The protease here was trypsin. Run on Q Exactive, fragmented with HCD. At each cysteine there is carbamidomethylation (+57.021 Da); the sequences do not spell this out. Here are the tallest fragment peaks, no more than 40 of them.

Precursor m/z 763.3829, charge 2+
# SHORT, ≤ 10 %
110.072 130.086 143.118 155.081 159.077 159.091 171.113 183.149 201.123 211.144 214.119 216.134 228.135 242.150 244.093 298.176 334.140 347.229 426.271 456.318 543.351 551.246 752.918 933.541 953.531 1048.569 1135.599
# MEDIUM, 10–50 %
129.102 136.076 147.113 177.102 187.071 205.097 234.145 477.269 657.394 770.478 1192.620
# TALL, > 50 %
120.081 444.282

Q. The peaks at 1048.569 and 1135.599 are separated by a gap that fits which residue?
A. gap=87.030; residue=serine (S); residue mass=87.032

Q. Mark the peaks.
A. 120.081 imm. F, 129.102 y1-H2O, 130.086 y1-NH3, 136.076 imm. Y, 147.113 y1, 159.077 internal GE-CO, 177.102 a2, 183.149 internal PL-CO, 187.071 internal GE, 201.123 internal LS, 205.097 b2, 211.144 internal PL, 214.119 internal NV, 216.134 y2-H2O, 228.135 internal LN, 234.145 y2, 244.093 internal GEG, 298.176 internal PLS, 334.140 b3, 347.229 y3, 426.271 y4-H2O, 444.282 y4, 543.351 y5, 657.394 y6, 770.478 y7, 933.541 y8, 1048.569 y9, 1135.599 y10, 1192.620 y11

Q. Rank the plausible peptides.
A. FGEGSDYLNVPLSK (0.99)